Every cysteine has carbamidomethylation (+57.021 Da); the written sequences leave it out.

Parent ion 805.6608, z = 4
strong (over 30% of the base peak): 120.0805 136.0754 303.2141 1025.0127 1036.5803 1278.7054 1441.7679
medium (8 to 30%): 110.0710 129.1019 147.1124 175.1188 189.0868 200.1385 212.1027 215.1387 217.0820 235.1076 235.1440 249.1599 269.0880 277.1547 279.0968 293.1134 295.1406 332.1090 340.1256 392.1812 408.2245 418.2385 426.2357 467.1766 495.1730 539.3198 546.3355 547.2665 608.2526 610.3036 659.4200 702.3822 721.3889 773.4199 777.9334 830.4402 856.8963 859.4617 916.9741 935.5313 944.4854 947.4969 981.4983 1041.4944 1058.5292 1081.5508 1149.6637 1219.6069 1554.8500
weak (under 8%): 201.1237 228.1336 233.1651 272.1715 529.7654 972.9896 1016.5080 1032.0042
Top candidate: NPTILYAGNNISEDYLYELTEFLKDKR, more likely than not; alternatively PNTILYAGNNISEDYLYELTEFLKDKR, less likely
The peaks leave doubt about the order of one residue pair.
Measured neutral mass: 3218.614 Da
Ion assignments under the best match:
y1 175.1188
y2 303.2141
y3 418.2385
y4 546.3355
y5 659.4200
y7 935.5313
y8 1036.5803
y9 1149.6637
y10 1278.7054
y11 1441.7679
y11++ 721.3889
y12 1554.8500
y12++ 777.9334
y13++ 859.4617
y14++ 916.9741
y15++ 981.4983
y16++ 1025.0127
y17++ 1081.5508
b2 212.1027
b4 426.2357
b5 539.3198
b6 702.3822
b7 773.4199
b8 830.4402
b9 944.4854
b10 1058.5292
y15-NH3++ 972.9896
y16-NH3++ 1016.5080
b3-H2O 295.1406
b4-H2O 408.2245
b10-NH3 1041.4944
int SE-CO 189.0868
int NI-CO 200.1385
int IS 201.1237
int TI 215.1387
int SE 217.0820
int NI 228.1336
int YA 235.1076
int LY-CO 249.1599
int LY 277.1547
int DY 279.0968
int YE 293.1134
int SED 332.1090
int DYL 392.1812
int SEDY 495.1730
F immonium 120.0805
Y immonium 136.0754

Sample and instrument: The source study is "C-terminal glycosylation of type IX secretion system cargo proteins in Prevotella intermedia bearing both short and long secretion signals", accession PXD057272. The sample comes from Prevotella intermedia ATCC 25611 = DSM 20706. Protease for the digest: trypsin. The instrument was Orbitrap Fusion Lumos.